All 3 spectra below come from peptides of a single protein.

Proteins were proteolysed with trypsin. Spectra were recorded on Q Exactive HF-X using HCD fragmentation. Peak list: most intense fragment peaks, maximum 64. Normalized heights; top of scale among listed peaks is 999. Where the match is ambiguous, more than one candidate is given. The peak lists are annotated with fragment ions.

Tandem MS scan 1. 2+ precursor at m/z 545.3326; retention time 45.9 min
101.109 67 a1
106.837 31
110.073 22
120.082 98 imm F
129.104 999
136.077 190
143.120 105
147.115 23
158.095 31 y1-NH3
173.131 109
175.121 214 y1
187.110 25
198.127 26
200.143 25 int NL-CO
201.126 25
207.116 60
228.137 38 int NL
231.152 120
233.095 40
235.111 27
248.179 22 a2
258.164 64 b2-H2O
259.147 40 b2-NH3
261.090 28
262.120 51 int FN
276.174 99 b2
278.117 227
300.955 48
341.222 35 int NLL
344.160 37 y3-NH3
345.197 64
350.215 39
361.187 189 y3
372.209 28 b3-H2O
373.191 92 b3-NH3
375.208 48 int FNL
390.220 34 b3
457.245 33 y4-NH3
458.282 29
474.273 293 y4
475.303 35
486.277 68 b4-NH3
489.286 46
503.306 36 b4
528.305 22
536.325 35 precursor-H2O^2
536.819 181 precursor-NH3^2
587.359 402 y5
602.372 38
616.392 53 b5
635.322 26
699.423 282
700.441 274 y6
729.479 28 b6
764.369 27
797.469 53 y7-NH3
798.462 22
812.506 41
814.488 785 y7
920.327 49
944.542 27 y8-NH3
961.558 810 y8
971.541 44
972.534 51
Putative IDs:
1. KFNLLIGER: 99%
Apparently also in the isolation window: YNLPITVNR/2 at m/z 545.31, with b2 278.117, y4 489.286, y5 602.372, y6 699.423, y7 812.506

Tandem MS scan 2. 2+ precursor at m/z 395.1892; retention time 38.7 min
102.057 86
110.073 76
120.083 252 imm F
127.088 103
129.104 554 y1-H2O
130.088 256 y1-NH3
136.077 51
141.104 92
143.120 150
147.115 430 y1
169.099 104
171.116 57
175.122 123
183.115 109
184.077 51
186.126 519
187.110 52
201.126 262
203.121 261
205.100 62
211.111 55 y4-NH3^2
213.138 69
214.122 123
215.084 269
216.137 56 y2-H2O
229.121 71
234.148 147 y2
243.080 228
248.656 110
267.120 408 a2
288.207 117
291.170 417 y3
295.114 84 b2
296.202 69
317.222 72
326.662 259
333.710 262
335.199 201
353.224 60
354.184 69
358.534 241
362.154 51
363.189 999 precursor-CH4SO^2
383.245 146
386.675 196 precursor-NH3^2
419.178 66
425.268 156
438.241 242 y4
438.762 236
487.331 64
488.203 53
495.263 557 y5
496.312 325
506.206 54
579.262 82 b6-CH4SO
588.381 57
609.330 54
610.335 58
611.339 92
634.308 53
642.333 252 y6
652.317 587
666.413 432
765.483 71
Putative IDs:
1. M(+15.99)FGFGSK: 99%

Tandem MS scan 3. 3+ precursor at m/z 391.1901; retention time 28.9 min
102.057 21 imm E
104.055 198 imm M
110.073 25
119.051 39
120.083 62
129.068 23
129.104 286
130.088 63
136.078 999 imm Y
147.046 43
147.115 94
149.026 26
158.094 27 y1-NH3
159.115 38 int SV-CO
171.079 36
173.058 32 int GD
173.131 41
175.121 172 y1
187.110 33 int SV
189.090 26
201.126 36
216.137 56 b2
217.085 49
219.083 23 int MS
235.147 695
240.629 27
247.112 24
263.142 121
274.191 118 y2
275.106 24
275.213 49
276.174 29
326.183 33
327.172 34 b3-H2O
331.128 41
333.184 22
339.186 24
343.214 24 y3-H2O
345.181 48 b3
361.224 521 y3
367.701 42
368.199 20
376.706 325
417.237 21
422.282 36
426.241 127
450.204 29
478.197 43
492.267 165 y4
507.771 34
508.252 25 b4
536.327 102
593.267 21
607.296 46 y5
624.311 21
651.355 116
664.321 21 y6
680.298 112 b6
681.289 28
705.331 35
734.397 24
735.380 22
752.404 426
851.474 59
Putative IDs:
1. SKEYGDMSVR: 99%

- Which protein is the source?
  Cell shape-determining protein MreB (mreB, A0AAW9JX55, Carnobacterium maltaromaticum).

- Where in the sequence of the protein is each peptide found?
  MFGFGSK (1-7), KFNLLIGER (195-203), SKEYGDMSVR (220-229).

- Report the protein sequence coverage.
  The sequence coverage is 26 of 337 residues, equal to 8%.